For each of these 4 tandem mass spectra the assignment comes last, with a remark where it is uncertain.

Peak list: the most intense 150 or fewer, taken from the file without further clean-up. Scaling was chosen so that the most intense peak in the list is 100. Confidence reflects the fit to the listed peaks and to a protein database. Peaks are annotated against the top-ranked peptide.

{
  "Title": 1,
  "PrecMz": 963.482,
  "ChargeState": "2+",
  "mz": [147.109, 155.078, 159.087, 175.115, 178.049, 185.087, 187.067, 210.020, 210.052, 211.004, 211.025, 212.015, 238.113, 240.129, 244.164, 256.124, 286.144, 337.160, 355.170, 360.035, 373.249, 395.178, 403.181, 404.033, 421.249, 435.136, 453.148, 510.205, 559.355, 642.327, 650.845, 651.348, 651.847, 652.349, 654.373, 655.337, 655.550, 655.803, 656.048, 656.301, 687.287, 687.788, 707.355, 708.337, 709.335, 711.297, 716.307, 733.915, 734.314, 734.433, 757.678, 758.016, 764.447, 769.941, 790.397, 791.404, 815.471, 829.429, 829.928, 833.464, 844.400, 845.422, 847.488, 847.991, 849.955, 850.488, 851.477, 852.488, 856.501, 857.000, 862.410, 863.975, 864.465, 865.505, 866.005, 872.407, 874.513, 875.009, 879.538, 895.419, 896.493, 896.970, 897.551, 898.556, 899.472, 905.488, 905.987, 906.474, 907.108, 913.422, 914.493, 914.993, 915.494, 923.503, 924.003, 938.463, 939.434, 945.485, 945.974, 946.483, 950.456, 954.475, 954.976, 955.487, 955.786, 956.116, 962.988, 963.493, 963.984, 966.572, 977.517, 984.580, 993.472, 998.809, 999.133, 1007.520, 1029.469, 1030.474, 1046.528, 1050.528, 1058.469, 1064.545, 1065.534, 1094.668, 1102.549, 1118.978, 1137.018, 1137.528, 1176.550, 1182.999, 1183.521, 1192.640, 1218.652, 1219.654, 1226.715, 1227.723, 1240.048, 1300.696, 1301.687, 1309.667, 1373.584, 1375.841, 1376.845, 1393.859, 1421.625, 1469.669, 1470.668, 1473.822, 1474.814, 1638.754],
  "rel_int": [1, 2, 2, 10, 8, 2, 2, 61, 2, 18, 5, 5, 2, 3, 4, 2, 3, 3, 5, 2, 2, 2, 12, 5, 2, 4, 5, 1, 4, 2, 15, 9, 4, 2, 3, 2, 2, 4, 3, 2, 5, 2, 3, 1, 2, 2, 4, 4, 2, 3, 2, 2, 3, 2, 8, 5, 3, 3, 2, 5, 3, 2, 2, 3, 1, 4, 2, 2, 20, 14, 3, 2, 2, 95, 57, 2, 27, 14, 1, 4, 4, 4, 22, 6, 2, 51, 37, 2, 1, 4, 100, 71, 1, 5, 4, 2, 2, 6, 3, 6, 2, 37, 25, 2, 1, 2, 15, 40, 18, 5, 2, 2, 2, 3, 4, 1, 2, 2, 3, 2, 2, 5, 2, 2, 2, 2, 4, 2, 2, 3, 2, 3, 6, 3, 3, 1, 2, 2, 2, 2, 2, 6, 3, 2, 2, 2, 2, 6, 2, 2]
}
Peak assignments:
175.12	y1
373.25	y3
559.36	y5
897.55	y8
1064.55	y9
1192.64	y10
1473.82	y13
286.14	b2
453.15	b3
734.31	b6
862.41	b7
879.54	y8-H2O
966.57	y9-H3PO4
1046.53	y9-H2O
1094.67	y10-H3PO4
1375.84	y13-H3PO4
849.96	y15-H3PO4++
355.17	b3-H3PO4
435.14	b3-H2O
716.31	b6-H2O
764.45	b7-H3PO4
844.40	b7-H2O
914.49	precursor-H3PO4++
954.48	precursor-H2O++
898.56	y8 isotope
914.99	precursor-H3PO4++ isotope
915.49	precursor-H3PO4++ 2nd isotope
954.98	precursor-H2O++ isotope
955.49	precursor-H2O++ 2nd isotope
1065.53	y9 isotope
1376.85	y13-H3PO4 isotope
1474.81	y13 isotope
Interpretation: ERS(+79.97)PALKS(+79.97)PLQSVVVR (0.98)

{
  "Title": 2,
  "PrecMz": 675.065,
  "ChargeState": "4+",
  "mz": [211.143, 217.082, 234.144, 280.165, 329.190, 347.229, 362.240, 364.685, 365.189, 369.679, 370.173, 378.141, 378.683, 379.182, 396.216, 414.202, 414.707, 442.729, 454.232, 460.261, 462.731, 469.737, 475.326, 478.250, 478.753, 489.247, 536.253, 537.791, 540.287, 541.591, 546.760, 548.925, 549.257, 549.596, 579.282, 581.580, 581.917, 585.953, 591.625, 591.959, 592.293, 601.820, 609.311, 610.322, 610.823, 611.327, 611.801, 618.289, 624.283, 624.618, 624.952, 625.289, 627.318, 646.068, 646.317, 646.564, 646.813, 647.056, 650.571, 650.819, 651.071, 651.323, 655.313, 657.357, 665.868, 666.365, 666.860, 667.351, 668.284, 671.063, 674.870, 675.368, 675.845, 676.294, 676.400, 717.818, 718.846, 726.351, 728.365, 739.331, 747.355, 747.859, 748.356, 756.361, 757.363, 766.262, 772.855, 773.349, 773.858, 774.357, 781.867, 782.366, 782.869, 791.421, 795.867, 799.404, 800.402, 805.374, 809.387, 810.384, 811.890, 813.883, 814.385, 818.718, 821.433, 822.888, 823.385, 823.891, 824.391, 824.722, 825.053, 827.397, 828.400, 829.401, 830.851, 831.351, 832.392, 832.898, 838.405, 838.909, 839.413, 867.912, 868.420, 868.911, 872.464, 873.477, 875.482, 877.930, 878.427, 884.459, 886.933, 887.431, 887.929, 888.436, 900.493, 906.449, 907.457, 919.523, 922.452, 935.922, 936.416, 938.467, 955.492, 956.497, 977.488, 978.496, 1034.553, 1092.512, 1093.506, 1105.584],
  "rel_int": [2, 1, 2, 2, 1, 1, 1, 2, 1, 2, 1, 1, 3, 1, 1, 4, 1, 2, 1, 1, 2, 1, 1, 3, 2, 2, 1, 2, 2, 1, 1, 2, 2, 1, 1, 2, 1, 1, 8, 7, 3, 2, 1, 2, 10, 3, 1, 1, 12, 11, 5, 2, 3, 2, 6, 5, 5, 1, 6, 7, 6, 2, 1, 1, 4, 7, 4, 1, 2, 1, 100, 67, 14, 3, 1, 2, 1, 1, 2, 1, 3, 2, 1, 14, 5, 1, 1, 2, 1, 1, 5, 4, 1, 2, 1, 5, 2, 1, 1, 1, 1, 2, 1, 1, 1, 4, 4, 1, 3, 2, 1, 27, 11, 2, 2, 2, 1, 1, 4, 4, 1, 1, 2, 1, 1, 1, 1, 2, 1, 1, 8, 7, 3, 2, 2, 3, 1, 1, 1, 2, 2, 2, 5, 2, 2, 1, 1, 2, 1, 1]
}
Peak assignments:
362.24	y3
475.33	y4
919.52	y8
460.26	y8++
1034.55	y9
1105.58	y10
718.85	y13++
747.36	y14++
830.85	y15++
935.92	y17++
624.28	y17+++
329.19	b3
540.29	b5
627.32	b6
756.36	b7
378.68	b7++
827.40	b8
414.20	b8++
462.73	b9++
739.33	b14++
781.87	y15-H3PO4++
838.41	y16-H3PO4++
886.93	y17-H3PO4++
922.45	y18-H3PO4++
609.31	b6-H2O
369.68	b7-H2O++
370.17	b7-NH3++
809.39	b8-H2O
810.38	b8-NH3
906.45	b9-H2O
728.37	a7
799.40	a8
650.57	precursor-H3PO4++++
211.14	PL internal
217.08	SE internal
378.14	PLS(+79.97) internal
379.18	b7++ isotope
414.71	b8++ isotope
624.62	y17+++ isotope
624.95	y17+++ 2nd isotope
625.29	y17+++ 3rd isotope
650.82	precursor-H3PO4++++ isotope
651.07	precursor-H3PO4++++ 2nd isotope
651.32	precursor-H3PO4++++ 3rd isotope
747.86	y14++ isotope
748.36	y14++ 2nd isotope
757.36	b7 isotope
782.37	y15-H3PO4++ isotope
782.87	y15-H3PO4++ 2nd isotope
800.40	a8 isotope
828.40	b8 isotope
829.40	b8 2nd isotope
831.35	y15++ isotope
838.91	y16-H3PO4++ isotope
839.41	y16-H3PO4++ 2nd isotope
887.43	y17-H3PO4++ isotope
887.93	y17-H3PO4++ 2nd isotope
888.44	y17-H3PO4++ 3rd isotope
907.46	b9-H2O isotope
936.42	y17++ isotope
Interpretation: TARPNSEAPLS(+79.97)GSEDADDSNKLSKK (0.90); or TARPNSEAPLSGS(+79.97)EDADDSNKLSKK (0.05)
The peaks do not settle the modification site.

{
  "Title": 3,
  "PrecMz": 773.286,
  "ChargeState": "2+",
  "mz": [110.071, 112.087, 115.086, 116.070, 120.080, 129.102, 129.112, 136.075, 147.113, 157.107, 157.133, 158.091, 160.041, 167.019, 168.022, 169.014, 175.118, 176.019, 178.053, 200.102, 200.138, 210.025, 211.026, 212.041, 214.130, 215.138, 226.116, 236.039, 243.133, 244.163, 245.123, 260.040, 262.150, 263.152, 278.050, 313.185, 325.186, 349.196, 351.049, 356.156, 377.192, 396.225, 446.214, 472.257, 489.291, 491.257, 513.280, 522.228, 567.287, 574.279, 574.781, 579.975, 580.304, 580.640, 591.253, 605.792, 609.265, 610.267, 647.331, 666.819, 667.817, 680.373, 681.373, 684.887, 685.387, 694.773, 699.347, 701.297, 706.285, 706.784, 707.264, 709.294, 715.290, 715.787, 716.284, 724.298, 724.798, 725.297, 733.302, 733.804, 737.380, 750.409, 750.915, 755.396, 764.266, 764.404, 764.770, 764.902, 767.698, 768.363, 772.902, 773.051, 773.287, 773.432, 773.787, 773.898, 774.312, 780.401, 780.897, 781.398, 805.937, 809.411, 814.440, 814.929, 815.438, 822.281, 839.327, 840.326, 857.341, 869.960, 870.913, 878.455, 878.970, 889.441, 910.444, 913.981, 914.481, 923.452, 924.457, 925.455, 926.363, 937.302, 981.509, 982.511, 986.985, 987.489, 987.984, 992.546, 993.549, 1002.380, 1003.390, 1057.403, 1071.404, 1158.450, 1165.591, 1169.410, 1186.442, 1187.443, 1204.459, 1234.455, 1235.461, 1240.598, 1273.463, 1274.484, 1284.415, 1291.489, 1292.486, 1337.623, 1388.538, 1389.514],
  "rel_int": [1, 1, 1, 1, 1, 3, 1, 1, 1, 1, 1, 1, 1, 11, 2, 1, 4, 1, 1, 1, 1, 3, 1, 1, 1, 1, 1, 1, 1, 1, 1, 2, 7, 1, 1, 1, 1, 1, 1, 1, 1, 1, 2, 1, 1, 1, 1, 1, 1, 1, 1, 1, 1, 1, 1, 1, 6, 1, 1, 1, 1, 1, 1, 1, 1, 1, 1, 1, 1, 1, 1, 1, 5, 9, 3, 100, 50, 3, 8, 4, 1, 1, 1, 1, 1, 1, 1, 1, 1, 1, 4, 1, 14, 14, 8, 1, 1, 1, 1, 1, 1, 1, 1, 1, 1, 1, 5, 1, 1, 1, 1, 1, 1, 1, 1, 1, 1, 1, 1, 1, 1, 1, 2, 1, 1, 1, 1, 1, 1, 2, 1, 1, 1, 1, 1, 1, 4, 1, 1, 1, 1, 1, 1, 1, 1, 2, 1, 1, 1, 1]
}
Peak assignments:
175.12	y1
262.15	y2
522.23	y4
609.27	y5
724.30	y6
1002.38	y8
214.13	b2
377.19	b3
822.28	b6
937.30	b7
1284.42	b10
157.11	y1-H2O
158.09	y1-NH3
245.12	y2-NH3
591.25	y5-H2O
706.29	y6-H2O
1071.40	y9-H3PO4
1234.46	y10-H3PO4
1291.49	y11-H3PO4
446.21	b4-H3PO4
926.36	b8-H3PO4
1057.40	b9-H3PO4
1186.44	b10-H3PO4
129.11	a1
349.20	a3
773.29	precursor++
112.09	imm. R-NH3
136.08	imm. Y
263.15	y2 isotope
610.27	y5 isotope
725.30	y6 isotope
773.79	precursor++ isotope
1003.39	y8 isotope
1187.44	b10-H3PO4 isotope
1235.46	y10-H3PO4 isotope
1292.49	y11-H3PO4 isotope
Interpretation: RGYS(+79.97)YDDSMESR (0.99)

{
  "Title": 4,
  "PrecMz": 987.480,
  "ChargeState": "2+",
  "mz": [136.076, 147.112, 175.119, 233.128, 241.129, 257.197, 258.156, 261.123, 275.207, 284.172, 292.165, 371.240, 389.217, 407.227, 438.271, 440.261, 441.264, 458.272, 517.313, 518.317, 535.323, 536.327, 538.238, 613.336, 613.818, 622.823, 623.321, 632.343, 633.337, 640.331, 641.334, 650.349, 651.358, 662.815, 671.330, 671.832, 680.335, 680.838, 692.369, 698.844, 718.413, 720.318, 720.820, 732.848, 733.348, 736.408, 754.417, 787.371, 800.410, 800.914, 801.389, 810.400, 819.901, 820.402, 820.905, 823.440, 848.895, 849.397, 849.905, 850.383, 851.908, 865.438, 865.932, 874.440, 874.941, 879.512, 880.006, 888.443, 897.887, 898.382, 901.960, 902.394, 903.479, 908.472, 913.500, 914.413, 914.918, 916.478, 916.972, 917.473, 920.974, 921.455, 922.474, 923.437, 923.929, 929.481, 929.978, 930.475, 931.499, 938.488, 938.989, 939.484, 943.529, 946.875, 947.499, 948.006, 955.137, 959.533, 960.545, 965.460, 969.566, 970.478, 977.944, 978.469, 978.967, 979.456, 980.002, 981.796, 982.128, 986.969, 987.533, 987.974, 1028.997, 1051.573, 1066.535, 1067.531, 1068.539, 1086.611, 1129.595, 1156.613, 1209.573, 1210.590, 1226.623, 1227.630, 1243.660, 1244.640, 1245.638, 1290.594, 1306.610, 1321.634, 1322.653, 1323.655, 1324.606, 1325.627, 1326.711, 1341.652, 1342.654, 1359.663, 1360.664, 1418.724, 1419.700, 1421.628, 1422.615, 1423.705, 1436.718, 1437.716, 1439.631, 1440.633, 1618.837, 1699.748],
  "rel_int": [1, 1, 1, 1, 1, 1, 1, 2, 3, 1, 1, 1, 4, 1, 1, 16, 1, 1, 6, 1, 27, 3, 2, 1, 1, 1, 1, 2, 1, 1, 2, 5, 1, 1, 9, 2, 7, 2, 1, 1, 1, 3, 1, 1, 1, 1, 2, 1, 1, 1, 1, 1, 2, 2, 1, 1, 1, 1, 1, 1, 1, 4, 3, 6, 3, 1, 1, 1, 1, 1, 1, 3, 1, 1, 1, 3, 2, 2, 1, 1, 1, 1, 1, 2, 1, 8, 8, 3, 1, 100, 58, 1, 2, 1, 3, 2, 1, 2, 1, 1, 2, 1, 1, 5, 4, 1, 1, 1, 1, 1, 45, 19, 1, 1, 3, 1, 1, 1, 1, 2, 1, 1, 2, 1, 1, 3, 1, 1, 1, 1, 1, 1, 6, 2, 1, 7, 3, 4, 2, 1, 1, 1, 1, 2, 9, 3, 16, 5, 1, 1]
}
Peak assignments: none
Interpretation: unassigned

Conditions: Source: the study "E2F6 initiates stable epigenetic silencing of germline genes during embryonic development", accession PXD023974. This sample is of Mus musculus origin. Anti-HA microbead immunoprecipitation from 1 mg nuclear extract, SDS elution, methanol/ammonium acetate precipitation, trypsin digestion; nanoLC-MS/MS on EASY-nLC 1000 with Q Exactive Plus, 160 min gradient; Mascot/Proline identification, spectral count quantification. What were the spectra measured on? Q Exactive Plus.